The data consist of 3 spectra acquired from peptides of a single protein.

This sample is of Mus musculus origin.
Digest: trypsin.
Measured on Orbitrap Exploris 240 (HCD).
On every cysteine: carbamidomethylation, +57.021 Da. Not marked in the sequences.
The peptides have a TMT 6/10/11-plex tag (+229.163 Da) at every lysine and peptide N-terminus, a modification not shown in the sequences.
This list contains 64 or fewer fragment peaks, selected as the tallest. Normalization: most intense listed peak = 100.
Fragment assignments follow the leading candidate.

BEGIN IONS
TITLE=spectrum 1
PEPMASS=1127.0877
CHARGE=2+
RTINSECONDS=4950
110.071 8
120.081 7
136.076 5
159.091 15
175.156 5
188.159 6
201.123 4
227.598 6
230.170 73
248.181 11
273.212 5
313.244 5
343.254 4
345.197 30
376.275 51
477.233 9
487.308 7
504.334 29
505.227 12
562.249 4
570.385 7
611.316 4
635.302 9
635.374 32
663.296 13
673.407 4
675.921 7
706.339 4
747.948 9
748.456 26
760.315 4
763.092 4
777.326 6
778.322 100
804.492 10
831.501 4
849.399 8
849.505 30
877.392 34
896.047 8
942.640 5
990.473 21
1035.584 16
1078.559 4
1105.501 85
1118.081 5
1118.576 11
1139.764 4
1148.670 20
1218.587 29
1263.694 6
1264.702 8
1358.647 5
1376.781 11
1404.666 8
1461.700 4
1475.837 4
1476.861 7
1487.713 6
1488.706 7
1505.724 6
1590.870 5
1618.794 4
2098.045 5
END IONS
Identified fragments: [(376.28, "y1 +K"), (504.33, "y2 +Q"), (635.37, "y3 +M"), (748.46, "y4 +L"), (849.51, "y5 +T"), (1035.58, "y6 +W"), (1148.67, "y7 +L"), (1263.69, "y8 +D"), (1376.78, "y9 +L"), (1475.84, "y10 +V"), (1590.87, "y11 +D"), (345.20, "b1 +D"), (505.23, "b2 +C"), (562.25, "b3 +G"), (663.30, "b4 +T"), (778.32, "b5 +D"), (877.39, "b6 +V"), (990.47, "b7 +L"), (1105.50, "b8 +D"), (1218.59, "b9 +L"), (1404.67, "b10 +W"), (1505.72, "b11 +T"), (1618.79, "b12 +L"), (487.31, "y2-NH3"), (831.50, "y5-H2O"), (760.32, "b5-H2O"), (1487.71, "b11-H2O"), (477.23, "a2"), (635.30, "a4"), (849.40, "a6"), (1118.08, "precursor-H2O++"), (1118.58, "precursor-NH3++"), (159.09, "imm. W"), (230.17, "tag ion"), (1264.70, "y8 M+1"), (1488.71, "b11-H2O M+1")]
Proposed sequence: DCGTDVLDLWTLMQK (prob. 99%)

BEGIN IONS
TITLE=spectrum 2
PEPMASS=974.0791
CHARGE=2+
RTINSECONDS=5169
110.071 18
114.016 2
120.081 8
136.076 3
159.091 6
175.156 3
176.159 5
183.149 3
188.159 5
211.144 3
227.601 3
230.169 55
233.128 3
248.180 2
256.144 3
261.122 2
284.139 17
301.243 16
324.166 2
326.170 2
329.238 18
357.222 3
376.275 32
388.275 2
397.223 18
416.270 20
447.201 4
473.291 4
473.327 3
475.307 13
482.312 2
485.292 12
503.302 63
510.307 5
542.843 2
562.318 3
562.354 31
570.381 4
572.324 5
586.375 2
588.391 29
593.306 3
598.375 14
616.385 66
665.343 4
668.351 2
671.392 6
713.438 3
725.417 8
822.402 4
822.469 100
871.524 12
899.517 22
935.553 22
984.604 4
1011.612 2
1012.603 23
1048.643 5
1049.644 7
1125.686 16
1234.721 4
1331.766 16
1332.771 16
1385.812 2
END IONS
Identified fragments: [(376.28, "y1 +K"), (562.35, "y2 +W"), (725.42, "y3 +Y"), (822.47, "y4 +P"), (935.55, "y5 +L"), (1048.64, "y6 +L"), (1234.72, "y7 +W"), (1331.77, "y8 +P"), (329.24, "b1 +V"), (416.27, "b2 +S"), (503.30, "b3 +S"), (616.39, "b4 +L"), (713.44, "b5 +P"), (899.52, "b6 +W"), (1012.60, "b7 +L"), (1125.69, "b8 +L"), (1385.81, "b10 +PY"), (485.29, "b3-H2O"), (598.38, "b4-H2O"), (301.24, "a1"), (388.28, "a2"), (475.31, "a3"), (588.39, "a4"), (871.52, "a6"), (984.60, "a7"), (183.15, "LP-CO internal"), (211.14, "LP internal"), (233.13, "PY-CO internal"), (256.14, "PW-CO internal"), (261.12, "PY internal"), (284.14, "PW internal"), (397.22, "LPW internal"), (447.20, "PYW internal"), (510.31, "LPWL internal"), (136.08, "imm. Y"), (159.09, "imm. W"), (230.17, "tag ion"), (1332.77, "y8 M+1")]
Proposed sequence: VSSLPWLLPYWK (prob. 99%)

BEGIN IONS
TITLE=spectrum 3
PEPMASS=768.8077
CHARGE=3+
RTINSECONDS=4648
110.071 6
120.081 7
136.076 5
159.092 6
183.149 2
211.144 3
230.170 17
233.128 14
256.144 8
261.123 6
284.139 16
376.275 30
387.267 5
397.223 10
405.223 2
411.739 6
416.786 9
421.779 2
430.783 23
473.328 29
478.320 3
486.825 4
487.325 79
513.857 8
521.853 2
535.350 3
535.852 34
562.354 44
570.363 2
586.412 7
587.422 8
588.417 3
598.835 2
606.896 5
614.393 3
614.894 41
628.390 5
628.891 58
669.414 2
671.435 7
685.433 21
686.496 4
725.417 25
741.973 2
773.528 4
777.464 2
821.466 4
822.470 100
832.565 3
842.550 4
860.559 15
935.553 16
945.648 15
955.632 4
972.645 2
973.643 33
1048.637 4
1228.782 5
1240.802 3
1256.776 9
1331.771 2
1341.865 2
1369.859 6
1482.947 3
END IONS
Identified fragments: [(376.28, "y1 +K"), (562.35, "y2 +W"), (725.42, "y3 +Y"), (822.47, "y4 +P"), (411.74, "y4++"), (935.55, "y5 +L"), (1048.64, "y6 +L"), (1331.77, "y8 +PW"), (587.42, "b1 +K"), (686.50, "b2 +V"), (773.53, "b3 +S"), (387.27, "b3++"), (860.56, "b4 +S"), (430.78, "b4++"), (973.64, "b5 +L"), (487.33, "b5++"), (535.85, "b6++ +P"), (1256.78, "b7 +W"), (628.89, "b7++"), (1369.86, "b8 +L"), (685.43, "b8++"), (1482.95, "b9 +L"), (741.97, "b9++"), (842.55, "b4-H2O"), (421.78, "b4-H2O++"), (955.63, "b5-H2O"), (478.32, "b5-H2O++"), (832.57, "a4"), (945.65, "a5"), (1228.78, "a7"), (1341.87, "a8"), (183.15, "LP-CO internal"), (211.14, "LP internal"), (233.13, "PY-CO internal"), (256.14, "PW-CO internal"), (261.12, "PY internal"), (284.14, "PW internal"), (397.22, "LPW internal"), (136.08, "imm. Y"), (159.09, "imm. W"), (230.17, "tag ion")]
Proposed sequence: KVSSLPWLLPYWK (prob. 99%)

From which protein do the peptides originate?
Isoamyl acetate-hydrolyzing esterase 1 homolog (Iah1, Q9DB29).

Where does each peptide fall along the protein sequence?
DCGTDVLDLWTLMQK (172-186), KVSSLPWLLPYWK (220-232), VSSLPWLLPYWK (221-232).

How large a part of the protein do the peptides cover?
They account for 28 of the protein's 249 residues (11%).